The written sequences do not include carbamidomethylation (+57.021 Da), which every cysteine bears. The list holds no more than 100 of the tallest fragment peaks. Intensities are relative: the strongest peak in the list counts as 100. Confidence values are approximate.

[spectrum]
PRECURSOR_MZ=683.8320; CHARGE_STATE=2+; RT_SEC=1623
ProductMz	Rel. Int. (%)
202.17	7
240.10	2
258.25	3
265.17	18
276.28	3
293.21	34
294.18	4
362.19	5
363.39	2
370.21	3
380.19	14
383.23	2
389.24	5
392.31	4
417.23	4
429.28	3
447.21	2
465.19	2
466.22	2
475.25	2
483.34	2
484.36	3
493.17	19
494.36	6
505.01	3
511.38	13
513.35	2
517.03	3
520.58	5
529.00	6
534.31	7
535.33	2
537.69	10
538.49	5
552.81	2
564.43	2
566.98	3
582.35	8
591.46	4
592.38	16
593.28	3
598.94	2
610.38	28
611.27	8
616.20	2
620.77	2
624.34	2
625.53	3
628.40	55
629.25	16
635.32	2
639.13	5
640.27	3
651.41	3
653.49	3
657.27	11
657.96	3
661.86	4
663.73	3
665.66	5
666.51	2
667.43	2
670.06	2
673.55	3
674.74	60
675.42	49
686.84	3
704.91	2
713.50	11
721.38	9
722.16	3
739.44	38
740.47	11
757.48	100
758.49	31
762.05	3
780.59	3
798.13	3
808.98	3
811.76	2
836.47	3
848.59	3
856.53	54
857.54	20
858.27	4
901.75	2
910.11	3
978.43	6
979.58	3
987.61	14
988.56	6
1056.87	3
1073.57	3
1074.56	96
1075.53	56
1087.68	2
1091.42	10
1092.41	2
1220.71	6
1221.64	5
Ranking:
1. YESMVEPAALEK (prob. 0.99)
Mods: none
Formula: C60H95N13O21S
Precursor mass error: +0.6 ppm
Matched intensity: 73%
Bonds covered: 9 of 11
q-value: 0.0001
Measured neutral mass: 1365.649 Da
Stretches of unproven order: Y1-E2
Marked peaks: y2 276.28, y3 389.24, y6 628.40, y7 757.48, y8 856.53, y9 987.61, y10 1074.56, b2 293.21, b3 380.19, b4 511.38, b6 739.44, b7 836.47, b9 978.43, b10 1091.42, b11 1220.71, y2-H2O 258.25, y5-H2O 513.35, b3-H2O 362.19, b4-H2O 493.17, b5-H2O 592.38, b6-H2O 721.38, b10-H2O 1073.57, a2 265.17, a4 483.34, a5 582.35, b5 or y6-H2O 610.38, precursor-H2O(2+) 674.74, b5-H2O+i 593.28, y6+i 629.25, y7+i 758.49, y8+i 857.54, b9+i 979.58, y9+i 988.56, y10+i 1075.53, b10+i 1092.41, b11+i 1221.64

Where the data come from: Source species: Eubacterium limosum. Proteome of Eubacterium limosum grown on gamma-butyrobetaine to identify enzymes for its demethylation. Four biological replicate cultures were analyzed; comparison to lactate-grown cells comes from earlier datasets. Recorded for this sample: strain: ATCC 8486; genome: CP019962.1; material: cells; treatment: gamma-butyrobetaine as growth substrate; dose: 50 mM; medium: defined anaerobic low salt medium. Digest: trypsin. MS instrument: Orbitrap Fusion. Fragment masses are of low resolution, good to about 0.5 m/z.